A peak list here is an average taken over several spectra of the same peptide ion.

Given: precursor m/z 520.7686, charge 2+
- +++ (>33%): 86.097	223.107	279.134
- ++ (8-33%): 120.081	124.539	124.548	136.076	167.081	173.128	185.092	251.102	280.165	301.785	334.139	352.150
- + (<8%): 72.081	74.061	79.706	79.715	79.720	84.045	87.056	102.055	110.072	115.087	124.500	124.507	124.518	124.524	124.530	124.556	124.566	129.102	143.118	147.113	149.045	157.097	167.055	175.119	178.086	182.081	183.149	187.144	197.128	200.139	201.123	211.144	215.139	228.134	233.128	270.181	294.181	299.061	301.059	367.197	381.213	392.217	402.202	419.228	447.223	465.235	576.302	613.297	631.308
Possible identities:
- SYTLPSLPY, 99%
Chemical formula: C50H73N9O15 | Intensity explained: 65% | Cleavages seen: 6 of 8 | Order not fixed by the main ion series: S1-Y2, P5-S6
Peak assignments: y1 (182.081); y2 (279.134); y3 (392.217); y5 (576.302); b2 (251.102); b3 (352.150); b4 (465.235); b3-H2O (334.139); b4-H2O (447.223); b6-H2O (631.308); a2 (223.107); PS-CO internal (157.097); PS-H2O internal (167.081); SL-CO internal (173.128); LP-CO internal (183.149); PS internal (185.092); TL-CO internal (187.144); TL-H2O internal (197.128); SL internal (201.123); LP internal (211.144); TL internal (215.139); immonium T (74.061); immonium L/I (86.097); immonium Y (136.076)

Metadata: Sampled organism(s): Escherichia coli. Fragmentation | HCD.